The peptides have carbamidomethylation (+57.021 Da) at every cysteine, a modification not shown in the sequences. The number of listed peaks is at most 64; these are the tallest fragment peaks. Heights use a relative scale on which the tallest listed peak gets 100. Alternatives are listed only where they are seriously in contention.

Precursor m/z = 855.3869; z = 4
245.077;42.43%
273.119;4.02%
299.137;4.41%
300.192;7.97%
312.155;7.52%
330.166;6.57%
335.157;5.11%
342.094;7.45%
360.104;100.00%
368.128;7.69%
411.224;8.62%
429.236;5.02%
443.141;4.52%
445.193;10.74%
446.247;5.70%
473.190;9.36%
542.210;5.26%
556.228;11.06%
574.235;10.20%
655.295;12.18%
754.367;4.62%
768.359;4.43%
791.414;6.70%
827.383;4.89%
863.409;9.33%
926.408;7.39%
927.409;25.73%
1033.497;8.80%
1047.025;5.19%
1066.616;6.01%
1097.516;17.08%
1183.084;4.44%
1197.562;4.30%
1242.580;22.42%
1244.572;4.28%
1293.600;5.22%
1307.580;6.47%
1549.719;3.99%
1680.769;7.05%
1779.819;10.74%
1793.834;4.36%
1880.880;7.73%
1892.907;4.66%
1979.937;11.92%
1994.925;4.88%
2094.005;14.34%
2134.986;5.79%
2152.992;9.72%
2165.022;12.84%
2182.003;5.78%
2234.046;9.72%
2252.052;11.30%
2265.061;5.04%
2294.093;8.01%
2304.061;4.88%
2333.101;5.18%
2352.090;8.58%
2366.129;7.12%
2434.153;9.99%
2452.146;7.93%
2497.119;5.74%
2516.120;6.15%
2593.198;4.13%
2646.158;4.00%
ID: DEDITVVMGVNQDKYDAANHHVISNASCTTN
Assignment confidence: possible
Other contenders: -
Observed mass: 3417.518 Da
Peak annotations:
245.08,b2
273.12,internal-SNA
300.19,internal-TVV
312.16,internal-DIT-H2O
330.17,internal-DIT
335.16,y3
342.09,b3-H2O
360.10,b3
429.24,internal-DITV
445.19,a4
473.19,b4
556.23,b5-H2O
574.24,b5
655.30,b6-H2O
754.37,b7-H2O
2516.12,y23

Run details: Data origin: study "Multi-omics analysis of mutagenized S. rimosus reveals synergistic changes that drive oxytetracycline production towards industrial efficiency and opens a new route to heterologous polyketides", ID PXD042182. The sample was sourced from Streptomyces rimosus subsp. rimosus. Multi-omics comparison of wild-type Streptomyces rimosus with a classical-mutagenesis oxytetracycline hyperproducer, and a derivative in which the oxytetracycline cluster was deleted, grown in mannitol minimal medium. Label-free proteomes were taken during the oxytetracycline production phase (24 h) in biological triplicates. The runs here are MaxQuant peak-list partitions that each contain spectra from all samples. Recorded for this sample: material: cells. The protein sample was treated with trypsin for digestion. The mass spectrometer used for acquisition was Q Exactive HF. Peaks come from MaxQuant's processed lists, in which most multiply charged fragments are given as 1+.